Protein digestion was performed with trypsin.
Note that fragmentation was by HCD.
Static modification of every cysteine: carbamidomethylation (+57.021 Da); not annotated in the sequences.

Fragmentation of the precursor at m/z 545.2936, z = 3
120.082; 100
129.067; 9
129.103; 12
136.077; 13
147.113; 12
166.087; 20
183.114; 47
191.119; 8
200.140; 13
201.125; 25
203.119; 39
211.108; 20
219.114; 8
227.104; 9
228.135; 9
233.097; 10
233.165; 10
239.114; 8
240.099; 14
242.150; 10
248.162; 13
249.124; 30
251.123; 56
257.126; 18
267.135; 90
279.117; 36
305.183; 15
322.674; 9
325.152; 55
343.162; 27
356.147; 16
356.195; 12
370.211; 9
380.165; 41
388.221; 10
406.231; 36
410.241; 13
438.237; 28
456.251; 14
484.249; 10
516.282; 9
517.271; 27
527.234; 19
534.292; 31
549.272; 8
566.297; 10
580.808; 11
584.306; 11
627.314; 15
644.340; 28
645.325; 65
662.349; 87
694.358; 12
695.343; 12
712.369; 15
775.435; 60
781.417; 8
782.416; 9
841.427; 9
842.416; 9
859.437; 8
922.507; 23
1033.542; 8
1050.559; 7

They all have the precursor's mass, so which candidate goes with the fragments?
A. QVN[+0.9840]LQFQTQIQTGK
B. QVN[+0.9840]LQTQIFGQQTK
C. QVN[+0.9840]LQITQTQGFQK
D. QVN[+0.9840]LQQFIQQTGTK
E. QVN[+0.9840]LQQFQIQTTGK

D, peptide QVN[+0.9840]LQQFIQQTGTK. Matched b and y ions: 10 for A, 7 for B, 6 for C, 16 for D and 14 for E.

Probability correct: 90%
Close rivals: Q[+0.9840]VNLQQFIQQTGTK - 10%
Matched peaks (top candidate):
147.11 y1
248.16 y2
305.18 y3
406.23 y4
534.29 y5
662.35 y6
775.44 y7
388.22 y7²⁺
922.51 y8
1050.56 y9
228.14 b2
343.16 b3
456.25 b4
584.31 b5
712.37 b6
859.44 b7
129.10 y1-H2O
516.28 y5-H2O
517.27 y5-NH3
644.34 y6-H2O
645.33 y6-NH3
322.67 y6-H2O²⁺
1033.54 y9-NH3
580.81 y10-H2O²⁺
211.11 b2-NH3
325.15 b3-H2O
438.24 b4-H2O
566.30 b5-H2O
694.36 b6-H2O
695.34 b6-NH3
841.43 b7-H2O
842.42 b7-NH3
200.14 a2
242.15 int(LQ)
257.13 int(QQ)
370.21 int(LQQ)
120.08 immonium F